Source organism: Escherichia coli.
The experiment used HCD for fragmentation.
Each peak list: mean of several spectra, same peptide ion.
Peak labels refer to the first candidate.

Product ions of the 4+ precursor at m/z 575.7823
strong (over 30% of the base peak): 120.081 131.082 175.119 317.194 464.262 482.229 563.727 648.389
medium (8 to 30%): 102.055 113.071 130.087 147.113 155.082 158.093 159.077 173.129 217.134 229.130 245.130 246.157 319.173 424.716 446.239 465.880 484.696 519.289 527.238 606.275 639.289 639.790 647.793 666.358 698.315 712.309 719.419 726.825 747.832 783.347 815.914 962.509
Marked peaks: imm. E at 102.06, imm. F at 120.08, a2 at 131.08, int PG at 155.08, y1-NH3 at 158.09, b2 at 159.08, y1 at 175.12, y2-NH3 at 229.13, y2 at 246.16, y3 at 317.19, y4 at 464.26, y6 at 648.39, y7 at 719.42, y9 at 962.51
Peptide call: GTPGFSGADLANLVNEAALFAAR, carrying a potassium ion in place of a proton (+37.956 Da) at an undetermined site 90%
Taxon: Escherichia coli